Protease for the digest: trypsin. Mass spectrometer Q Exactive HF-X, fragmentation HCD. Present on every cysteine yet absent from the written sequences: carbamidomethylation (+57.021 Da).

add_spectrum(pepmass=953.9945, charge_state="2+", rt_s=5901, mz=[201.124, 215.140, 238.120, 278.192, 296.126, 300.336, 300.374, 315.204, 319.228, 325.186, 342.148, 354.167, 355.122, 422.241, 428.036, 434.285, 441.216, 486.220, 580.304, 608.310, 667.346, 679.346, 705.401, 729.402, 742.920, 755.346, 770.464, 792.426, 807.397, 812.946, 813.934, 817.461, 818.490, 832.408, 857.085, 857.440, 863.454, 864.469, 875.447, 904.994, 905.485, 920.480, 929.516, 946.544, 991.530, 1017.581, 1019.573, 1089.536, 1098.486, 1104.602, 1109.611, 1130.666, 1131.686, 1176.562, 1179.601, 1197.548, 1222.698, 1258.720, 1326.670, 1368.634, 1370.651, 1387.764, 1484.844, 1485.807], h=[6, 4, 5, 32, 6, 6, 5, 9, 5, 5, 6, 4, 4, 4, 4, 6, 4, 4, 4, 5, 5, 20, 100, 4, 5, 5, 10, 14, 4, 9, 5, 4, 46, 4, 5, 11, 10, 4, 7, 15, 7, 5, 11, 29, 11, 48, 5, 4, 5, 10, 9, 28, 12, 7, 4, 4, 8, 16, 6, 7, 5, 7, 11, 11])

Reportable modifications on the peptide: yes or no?
Yes, it is modified: phosphorylation on S4 and a heavy SILAC label on R18.

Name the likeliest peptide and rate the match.
ALAS(+79.97)PEQLAQLPSSGVPR(+6.02)
Probability correct: 99%

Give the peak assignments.
278.192: y2, 325.186: b4-H3PO4, 422.241: b5-H3PO4, 434.285: y4, 667.346: internal PEQLAQ, 679.346: b7-H3PO4, 705.401: y7, 742.920: y14^2, 792.426: b8-H3PO4, 812.946: y16-H3PO4^2, 818.490: y8, 863.454: b9-H3PO4, 904.994: precursor-H3PO4^2, 929.516: y9-NH3, 946.544: y9, 991.530: b10-H3PO4, 1017.581: y10, 1104.602: b11-H3PO4, 1130.666: y11, 1258.720: y12, 1368.634: b13-H2O, 1387.764: y13, 1484.844: y14

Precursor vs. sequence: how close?
The expected m/z is 953.9901, making the error +4.6 ppm.

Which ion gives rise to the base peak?
At m/z 705.401 the ion is y7, which denotes the last 7 residues (PSSGVPR), charge 1+.